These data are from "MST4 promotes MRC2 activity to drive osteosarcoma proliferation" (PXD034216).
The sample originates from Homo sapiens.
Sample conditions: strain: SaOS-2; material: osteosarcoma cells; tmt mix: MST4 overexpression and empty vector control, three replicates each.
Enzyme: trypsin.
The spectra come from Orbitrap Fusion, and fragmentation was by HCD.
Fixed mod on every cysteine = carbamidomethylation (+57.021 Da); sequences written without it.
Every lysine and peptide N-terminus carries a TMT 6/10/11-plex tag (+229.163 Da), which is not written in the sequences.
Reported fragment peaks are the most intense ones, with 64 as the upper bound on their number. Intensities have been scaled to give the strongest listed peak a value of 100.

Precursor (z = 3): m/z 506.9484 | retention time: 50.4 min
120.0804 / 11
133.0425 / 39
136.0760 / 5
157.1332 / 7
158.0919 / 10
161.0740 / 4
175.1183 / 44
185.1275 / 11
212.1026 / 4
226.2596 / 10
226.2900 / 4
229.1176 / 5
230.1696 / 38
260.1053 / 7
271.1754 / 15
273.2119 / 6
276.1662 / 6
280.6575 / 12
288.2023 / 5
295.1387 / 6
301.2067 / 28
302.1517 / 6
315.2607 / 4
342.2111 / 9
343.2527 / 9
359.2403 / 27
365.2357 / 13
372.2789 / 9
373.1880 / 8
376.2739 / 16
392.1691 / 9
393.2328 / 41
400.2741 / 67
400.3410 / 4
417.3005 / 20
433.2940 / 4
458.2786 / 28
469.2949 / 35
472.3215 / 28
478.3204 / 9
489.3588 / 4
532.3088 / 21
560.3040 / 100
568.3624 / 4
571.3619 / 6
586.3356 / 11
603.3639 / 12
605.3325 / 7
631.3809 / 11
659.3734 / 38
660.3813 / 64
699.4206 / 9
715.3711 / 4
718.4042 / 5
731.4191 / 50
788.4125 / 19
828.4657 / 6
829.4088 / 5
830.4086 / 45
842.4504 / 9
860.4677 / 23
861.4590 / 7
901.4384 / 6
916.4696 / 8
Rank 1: AVCVEAGMIALR (almost certain)
Calculated monoisotopic mass: 1517.8261 Da; Error: -1.8 ppm; Intensity explained: 67%; Backbone bonds with an ion: 11 of 11; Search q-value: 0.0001; Taxon: Homo sapiens; Measured neutral mass: 1517.823 Da; Stretches of unproven order: none
Marked peaks: 560.3040 -> b3 | 400.2741 -> b2 | 660.3813 -> y6 | 731.4191 -> y7 | 175.1183 -> y1 | 133.0425 -> immonium C(cam) | 230.1696 -> whole tag | 659.3734 -> b4 | 472.3215 -> y4 | 301.2067 -> b1 | 359.2403 -> y3 | 860.4677 -> y8 | 532.3088 -> a3 | 788.4125 -> b5 | 271.1754 -> y2-NH3 | 603.3639 -> y5 | 586.3356 -> y5-NH3 | 631.3809 -> a4 | 185.1275 -> IA internal | 158.0919 -> y1-NH3 | 342.2111 -> y3-NH3 | 842.4504 -> y8-H2O | 372.2789 -> a2 | 373.1880 -> AGMI internal | 916.4696 -> b7 | 157.1332 -> IA-CO internal | 260.1053 -> VC internal | 302.1517 -> GMI internal | 273.2119 -> a1 | 288.2023 -> y2 | 229.1176 -> VE internal